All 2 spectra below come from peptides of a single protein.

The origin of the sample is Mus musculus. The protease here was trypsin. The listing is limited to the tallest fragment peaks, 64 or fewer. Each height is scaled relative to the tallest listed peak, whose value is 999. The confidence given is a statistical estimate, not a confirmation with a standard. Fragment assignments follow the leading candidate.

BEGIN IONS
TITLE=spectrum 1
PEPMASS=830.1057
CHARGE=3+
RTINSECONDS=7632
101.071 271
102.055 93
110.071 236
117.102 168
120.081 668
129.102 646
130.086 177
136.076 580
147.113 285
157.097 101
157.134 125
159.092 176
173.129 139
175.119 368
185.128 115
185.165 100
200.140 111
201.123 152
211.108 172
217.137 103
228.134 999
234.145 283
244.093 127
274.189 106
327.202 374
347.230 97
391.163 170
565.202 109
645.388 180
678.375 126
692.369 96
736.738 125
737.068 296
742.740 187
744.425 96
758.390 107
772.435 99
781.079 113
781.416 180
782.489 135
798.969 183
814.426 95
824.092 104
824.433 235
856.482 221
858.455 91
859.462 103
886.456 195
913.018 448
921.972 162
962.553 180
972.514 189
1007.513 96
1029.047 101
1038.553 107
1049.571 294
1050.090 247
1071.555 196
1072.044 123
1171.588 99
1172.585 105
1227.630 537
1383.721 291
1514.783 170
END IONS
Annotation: 147.113 y1 +K, 234.145 y2 +S, 347.230 y3 +L, 645.388 y6 +LGQ, 678.375 y12 2+, 798.969 y14 2+ +KL, 856.482 y15 2+ +D, 913.018 y16 2+ +L, 962.553 y17 2+ +V, 1049.571 y18 2+ +C(+71.04), 742.740 y19 3+ +Q, 781.079 y20 3+ +D, 391.163 b3 +FDQ, 565.202 b4 +C(+71.04), 1007.513 b17 2+, 1071.555 b18 2+ +Q, 1171.588 b20 2+ +LS, 129.102 y1-H2O, 130.086 y1-NH3, 1172.585 b10-H2O, 824.092 prec-H2O 3+, 824.433 prec-NH3 3+, 101.071 imm(Q), 120.081 imm(F), 159.092 imm(W), 781.416 y20 3+ isotope
Proposed peptide: FDQC(+71.04)VLDKLGWVRPDLGQLSK - 0.90

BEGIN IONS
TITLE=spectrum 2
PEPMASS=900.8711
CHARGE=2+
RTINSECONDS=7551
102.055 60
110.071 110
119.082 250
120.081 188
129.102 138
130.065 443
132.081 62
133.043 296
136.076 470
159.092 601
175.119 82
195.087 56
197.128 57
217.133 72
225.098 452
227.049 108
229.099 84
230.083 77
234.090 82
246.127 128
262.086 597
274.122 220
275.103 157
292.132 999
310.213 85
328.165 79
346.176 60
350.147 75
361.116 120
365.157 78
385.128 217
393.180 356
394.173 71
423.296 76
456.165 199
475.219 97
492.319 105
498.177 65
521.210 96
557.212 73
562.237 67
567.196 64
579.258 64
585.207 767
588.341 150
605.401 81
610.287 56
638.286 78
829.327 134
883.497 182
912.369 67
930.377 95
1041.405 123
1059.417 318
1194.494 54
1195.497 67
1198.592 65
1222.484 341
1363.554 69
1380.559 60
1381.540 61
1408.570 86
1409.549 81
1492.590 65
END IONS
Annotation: 292.132 y2 +C(+57.02)L, 393.180 y3 +T, 579.258 y4 +W, 225.098 b2 +SH, 385.128 b3 +C(+57.02), 456.165 b4 +A, 585.207 b5 +E, 829.327 b7 +PF, 930.377 b8 +T, 1059.417 b9 +E, 1222.484 b10 +Y, 1408.570 b11 +W, 274.122 y2-H2O, 567.196 b5-H2O, 912.369 b8-H2O, 1041.405 b9-H2O, 521.210 b9-H2O 2+, 557.212 a5, 1194.494 a10, 1380.559 a11, 234.090 int TC(+57.02)-CO, 262.086 int TC(+57.02), 328.165 int PFT-H2O, 346.176 int PFT, 350.147 int YW, 361.116 int C(+57.02)AE, 475.219 int EPFT, 498.177 int HC(+57.02)AE, 638.286 int PFTEY, 102.055 imm(E), 110.071 imm(H), 120.081 imm(F), 133.043 imm(C(cam)), 136.076 imm(Y), 159.092 imm(W), 1195.497 a10 isotope
Proposed peptide: SHC(+57.02)AEPFTEYWTC(+57.02)L - 0.99

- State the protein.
  NADH dehydrogenase [ubiquinone] 1 alpha subcomplex subunit 8 (Ndufa8, Q9DCJ5).

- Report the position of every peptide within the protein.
  SHCAEPFTEYWTCL (76-89), FDQCVLDKLGWVRPDLGQLSK (107-127).

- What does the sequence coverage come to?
  20% of the sequence (35 out of 172 residues).